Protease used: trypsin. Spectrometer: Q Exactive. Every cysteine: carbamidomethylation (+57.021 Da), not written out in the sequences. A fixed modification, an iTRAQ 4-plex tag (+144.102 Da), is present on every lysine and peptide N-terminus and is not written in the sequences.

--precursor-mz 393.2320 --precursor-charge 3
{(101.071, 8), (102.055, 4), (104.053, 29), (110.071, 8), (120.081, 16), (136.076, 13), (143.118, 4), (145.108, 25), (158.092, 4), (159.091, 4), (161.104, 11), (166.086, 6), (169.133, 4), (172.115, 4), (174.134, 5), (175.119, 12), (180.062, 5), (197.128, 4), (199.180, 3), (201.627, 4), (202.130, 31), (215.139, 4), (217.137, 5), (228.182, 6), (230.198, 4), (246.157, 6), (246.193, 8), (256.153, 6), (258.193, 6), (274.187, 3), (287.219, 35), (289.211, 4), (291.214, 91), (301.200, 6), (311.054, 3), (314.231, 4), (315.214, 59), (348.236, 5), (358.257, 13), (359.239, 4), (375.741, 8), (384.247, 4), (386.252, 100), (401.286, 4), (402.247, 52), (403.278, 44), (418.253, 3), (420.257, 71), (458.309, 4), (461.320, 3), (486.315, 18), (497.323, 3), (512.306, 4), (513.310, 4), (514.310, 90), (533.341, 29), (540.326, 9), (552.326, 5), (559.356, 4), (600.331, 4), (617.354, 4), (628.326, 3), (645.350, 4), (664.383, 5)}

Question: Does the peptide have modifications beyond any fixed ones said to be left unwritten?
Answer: Nope.

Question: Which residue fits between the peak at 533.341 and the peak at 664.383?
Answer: Taking the difference yields 131.042, in agreement with methionine (M), residue mass 131.040.

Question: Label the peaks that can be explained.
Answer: b3 = 386.252, y1 = 291.214, b4 = 514.310, y2 = 420.257, b2 = 315.214, y2-H2O = 402.247, a2 = 287.219, b1 = 202.130, imm(M) = 104.053, y3 = 533.341, whole tag = 145.108, a4 = 486.315, a3 = 358.257, imm(Q) = 101.071, a1 = 174.134, y4 = 664.383, imm(E) = 102.055, y2-H2O 2+ = 201.627, b5 = 645.350, a5 = 617.354, y1-NH3 = 274.187, b5-NH3 = 628.326

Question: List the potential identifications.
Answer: GIAQMLEK, 0.99

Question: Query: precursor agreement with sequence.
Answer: The calculated m/z comes out at 393.2333, for an error of -3.3 ppm.

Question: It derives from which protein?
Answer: Casein kinase II subunit beta (Csnk2b, P67871), residues 93 to 100; it is shared, with other genes numbering 1.